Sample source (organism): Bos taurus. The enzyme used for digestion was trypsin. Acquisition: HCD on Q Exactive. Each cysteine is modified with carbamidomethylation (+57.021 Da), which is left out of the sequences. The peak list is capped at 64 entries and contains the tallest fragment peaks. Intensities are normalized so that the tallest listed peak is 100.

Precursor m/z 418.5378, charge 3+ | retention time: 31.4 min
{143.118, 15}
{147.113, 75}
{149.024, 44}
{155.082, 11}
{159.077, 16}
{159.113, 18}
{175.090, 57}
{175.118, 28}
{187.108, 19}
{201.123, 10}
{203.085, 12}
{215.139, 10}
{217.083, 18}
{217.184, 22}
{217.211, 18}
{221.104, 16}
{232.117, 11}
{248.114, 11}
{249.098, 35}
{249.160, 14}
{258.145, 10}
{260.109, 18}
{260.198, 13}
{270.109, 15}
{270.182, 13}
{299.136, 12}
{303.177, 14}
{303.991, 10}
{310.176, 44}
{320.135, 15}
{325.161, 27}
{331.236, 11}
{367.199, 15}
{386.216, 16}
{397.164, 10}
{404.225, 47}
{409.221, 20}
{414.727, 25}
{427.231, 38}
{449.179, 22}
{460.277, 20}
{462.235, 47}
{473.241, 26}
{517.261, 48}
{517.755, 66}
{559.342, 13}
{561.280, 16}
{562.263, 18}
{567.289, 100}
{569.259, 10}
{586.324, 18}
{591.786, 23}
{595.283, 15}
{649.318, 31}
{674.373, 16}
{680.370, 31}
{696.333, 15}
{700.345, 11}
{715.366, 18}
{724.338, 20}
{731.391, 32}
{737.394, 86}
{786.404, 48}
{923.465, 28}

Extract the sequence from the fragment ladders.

The neutral mass calculated from the precursor m/z 418.5378 and charge 3+ is 1252.592 Da.

y ions in order from the C-terminus, measured from water plus a proton (19.018):
y1 147.113: +128.095 = K
y2 310.176: +163.063 = Y
y3 473.241: +163.065 = Y
y4 586.324: +113.083 = L/I
y5 715.366: +129.042 = E
y6 786.404: +71.038 = A
y7 923.465: +137.061 = H
The gap from the last y ion to the whole peptide (MH+) is 330.13, which corresponds to a stretch that the mass alone does not identify

Sequence with mass gaps: {330.13}HAELYYK. I and L are not distinguished.

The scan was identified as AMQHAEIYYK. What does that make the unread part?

AMQ accounts for the 330.13 gap (calc. 330.136).
Calculated mass 1252.591 Da; observed 1252.592 Da.

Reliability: 0.99
Interpreted peaks: 147.113 y(1), 517.755 y(8)-NH3++, 175.090 a(2), 517.261 y(8)-H2O++, 786.404 y(6), 462.235 y(7)++, 310.176 y(2), 923.465 y(7), 473.241 y(3), 591.786 y(9)++, 586.324 y(4), 715.366 y(5), 203.085 b(2), 569.259 int EIYY, 397.164 int MQH
Probably co-isolated: VGIYTGAR, 2+, precursor 418.74. Ions: 175.118 y(1), 270.182 b(3), 303.177 y(3), 404.225 y(4), 567.289 y(5), 680.370 y(6), 737.394 y(7)